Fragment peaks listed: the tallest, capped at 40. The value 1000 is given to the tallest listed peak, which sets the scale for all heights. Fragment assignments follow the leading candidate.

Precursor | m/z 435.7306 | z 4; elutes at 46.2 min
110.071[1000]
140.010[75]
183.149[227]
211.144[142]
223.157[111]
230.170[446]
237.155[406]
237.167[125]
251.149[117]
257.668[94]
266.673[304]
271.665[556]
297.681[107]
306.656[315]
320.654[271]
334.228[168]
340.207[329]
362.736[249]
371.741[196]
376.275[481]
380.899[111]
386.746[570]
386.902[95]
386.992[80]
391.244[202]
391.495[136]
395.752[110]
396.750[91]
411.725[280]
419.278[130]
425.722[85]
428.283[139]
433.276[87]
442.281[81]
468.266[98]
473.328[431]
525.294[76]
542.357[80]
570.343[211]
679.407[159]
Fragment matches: 376.275: y1, 473.328: y2, 237.167: y2^2+, 237.155: b2^2+, 320.654: b3^2+, 425.722: b5^2+, 679.407: y4-H3PO4, 340.207: y4-H3PO4^2+, 396.750: y5-H3PO4^2+, 271.665: b3-H3PO4^2+, 433.276: b6-H3PO4^2+, 183.149: int. PI-CO, 211.144: int. PI, 223.157: int. IH-CO, 251.149: int. IH, 110.071: imm. H, 230.170: cleaved tag
Rank 1: [+229.1629]-SRS[+79.9663]PIIHS[+79.9663]PK[+229.1629] 98%
PTMs: a TMT 6/10/11-plex tag on the N-terminus, phosphorylation on S3, phosphorylation on S8 and a TMT 6/10/11-plex tag on K10; Elemental formula: C65[13C]8H126N18[15N]2O24P2; Calculated monoisotopic mass: 1738.8938 Da; Mass error: -0.3 ppm; Matched intensity: 56%; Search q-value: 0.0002; Order taken from the database: S1-R2, P4-I5, I6-S8

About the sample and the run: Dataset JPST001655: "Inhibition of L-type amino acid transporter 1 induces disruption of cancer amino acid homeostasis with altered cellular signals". The sample was obtained from Homo sapiens. Sample conditions: material: biliary tract cancer cells; strain: KKU-100; time: 15 min; extract: Fe(III)-IMAC phosphopeptide enrichment. Cleavage enzyme: trypsin. The instrument was Q Exactive.